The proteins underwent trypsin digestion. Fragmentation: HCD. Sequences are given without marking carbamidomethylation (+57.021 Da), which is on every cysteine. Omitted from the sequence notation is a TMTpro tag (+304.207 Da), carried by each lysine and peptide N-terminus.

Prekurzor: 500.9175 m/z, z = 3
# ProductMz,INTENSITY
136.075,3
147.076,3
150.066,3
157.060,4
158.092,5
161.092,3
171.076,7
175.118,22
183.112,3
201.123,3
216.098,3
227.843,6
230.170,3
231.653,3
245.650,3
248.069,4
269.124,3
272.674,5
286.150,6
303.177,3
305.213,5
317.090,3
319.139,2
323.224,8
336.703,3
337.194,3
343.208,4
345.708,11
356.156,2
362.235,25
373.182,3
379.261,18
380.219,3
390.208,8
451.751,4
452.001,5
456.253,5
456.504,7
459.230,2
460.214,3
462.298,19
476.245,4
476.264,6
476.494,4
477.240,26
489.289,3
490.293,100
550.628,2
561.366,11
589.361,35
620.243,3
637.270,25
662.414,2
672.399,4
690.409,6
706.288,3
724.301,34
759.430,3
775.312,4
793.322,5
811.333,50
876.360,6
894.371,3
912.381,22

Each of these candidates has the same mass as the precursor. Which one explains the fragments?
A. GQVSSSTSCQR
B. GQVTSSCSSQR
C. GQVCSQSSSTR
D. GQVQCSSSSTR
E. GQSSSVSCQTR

B, peptide GQVTSSCSSQR. Number of matched b and y ions: 6 for A, 13 for B, 5 for C, 5 for D and 3 for E.

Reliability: confident
Interpreted peaks:
- y1-NH3, 158.09
- y1, 175.12
- int VT-H2O, 183.11
- int VT, 201.12
- int SQ, 216.10
- int SC, 248.07
- y2-NH3, 286.15
- y2, 303.18
- intact tag, 305.21
- y5^2, 319.14
- b1, 362.24
- y3-NH3, 373.18
- y3, 390.21
- y4-H2O, 459.23
- y4-NH3, 460.21
- a2, 462.30
- y4, 477.24
- b2, 490.29
- a3, 561.37
- b3, 589.36
- y5-NH3, 620.24
- y5, 637.27
- a4, 662.41
- b4-H2O, 672.40
- b4, 690.41
- y6-H2O, 706.29
- y6, 724.30
- b5-H2O, 759.43
- y7-H2O, 793.32
- y7, 811.33
- y8-H2O, 894.37
- y8, 912.38